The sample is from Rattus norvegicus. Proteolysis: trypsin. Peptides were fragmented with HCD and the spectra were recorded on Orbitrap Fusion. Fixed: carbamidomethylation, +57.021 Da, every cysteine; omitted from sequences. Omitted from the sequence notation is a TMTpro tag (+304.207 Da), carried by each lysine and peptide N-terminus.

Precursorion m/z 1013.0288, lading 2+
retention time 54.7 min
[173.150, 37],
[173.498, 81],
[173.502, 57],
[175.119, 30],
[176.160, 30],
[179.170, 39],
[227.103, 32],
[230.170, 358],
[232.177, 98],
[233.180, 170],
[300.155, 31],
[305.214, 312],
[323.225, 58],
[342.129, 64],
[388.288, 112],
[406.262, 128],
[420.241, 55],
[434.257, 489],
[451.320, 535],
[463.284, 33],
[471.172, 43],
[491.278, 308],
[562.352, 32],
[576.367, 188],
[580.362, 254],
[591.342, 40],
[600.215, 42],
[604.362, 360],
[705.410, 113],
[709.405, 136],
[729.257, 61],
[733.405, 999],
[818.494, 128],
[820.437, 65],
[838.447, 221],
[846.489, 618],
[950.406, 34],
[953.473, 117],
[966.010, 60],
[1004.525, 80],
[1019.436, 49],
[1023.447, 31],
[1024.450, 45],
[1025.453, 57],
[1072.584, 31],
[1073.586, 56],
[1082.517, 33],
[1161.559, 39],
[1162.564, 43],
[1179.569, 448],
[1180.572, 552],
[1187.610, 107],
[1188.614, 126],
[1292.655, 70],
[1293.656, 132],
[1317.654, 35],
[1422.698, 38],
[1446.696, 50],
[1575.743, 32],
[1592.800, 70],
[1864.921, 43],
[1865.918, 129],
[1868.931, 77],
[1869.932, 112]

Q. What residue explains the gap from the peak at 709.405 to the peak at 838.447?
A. Observed difference: 129.042. Matching residue: glutamate (E). Residue mass: 129.043.

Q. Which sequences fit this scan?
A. EGLELPEDEEEK (99%)

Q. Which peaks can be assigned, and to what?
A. 227.103 is int PE, 300.155 is int GLE, 305.214 is tag ion, 342.129 is int PED, 406.262 is a1, 434.257 is b1, 451.320 is y1, 463.284 is a2, 471.172 is int PEDE, 491.278 is b2, 562.352 is y2-H2O, 576.367 is a3, 580.362 is y2, 600.215 is int PEDEE, 604.362 is b3, 705.410 is a4, 709.405 is y3, 729.257 is int PEDEEE, 733.405 is b4, 818.494 is a5, 820.437 is y4-H2O, 838.447 is y4, 846.489 is b5, 953.473 is y5, 1004.525 is p-NH3 2+, 1072.584 is b7, 1082.517 is y6, 1161.559 is y7-H2O, 1162.564 is y7-H2O M+1, 1179.569 is y7, 1180.572 is y7 M+1, 1187.610 is b8, 1188.614 is b8 M+1, 1292.655 is y8

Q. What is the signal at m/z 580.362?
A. m/z 580.362 is due to y2, that is, the last 2 residues (EK), charge 1+.

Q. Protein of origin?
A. Heat shock protein HSP 90-alpha (Hsp90aa1, P82995), residues 548 to 559; number of other genes with the same peptide: 7.